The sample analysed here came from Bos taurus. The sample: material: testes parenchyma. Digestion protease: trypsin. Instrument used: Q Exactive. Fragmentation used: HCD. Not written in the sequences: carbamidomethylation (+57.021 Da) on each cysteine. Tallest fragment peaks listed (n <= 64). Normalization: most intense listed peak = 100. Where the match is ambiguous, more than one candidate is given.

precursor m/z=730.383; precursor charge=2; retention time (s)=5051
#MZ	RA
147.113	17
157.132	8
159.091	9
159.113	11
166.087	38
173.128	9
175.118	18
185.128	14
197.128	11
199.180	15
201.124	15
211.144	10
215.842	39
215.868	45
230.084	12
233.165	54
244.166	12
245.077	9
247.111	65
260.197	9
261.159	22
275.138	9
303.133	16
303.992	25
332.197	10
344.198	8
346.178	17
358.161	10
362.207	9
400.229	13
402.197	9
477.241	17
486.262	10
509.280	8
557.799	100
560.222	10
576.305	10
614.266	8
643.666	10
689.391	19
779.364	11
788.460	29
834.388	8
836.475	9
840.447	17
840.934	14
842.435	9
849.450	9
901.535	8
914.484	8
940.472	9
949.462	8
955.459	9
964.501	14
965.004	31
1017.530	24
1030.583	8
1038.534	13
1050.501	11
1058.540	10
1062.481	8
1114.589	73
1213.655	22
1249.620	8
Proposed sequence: VM[Oxidation]VPPAVAFELDR, probability 90%
Chemical formula: C66H106N16O19S
Theoretical neutral mass: 1458.7541 Da
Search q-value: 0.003
From protein: Rho guanine nucleotide exchange factor 1 (ARHGEF1, A0AAA9TE39)
Protein positions: 240-252
Species: Bos taurus
Observed mass: 1458.751 Da
Order taken from the database: V1-M2, P5-A6, V7-D12
Identified fragments: 175.12 y(1); 247.11 b(2); 346.18 b(3); 358.16 internal ELD; 557.80 y(10)(2+); 849.45 y(7); 1017.53 y(9); 1114.59 y(10); 1213.66 y(11)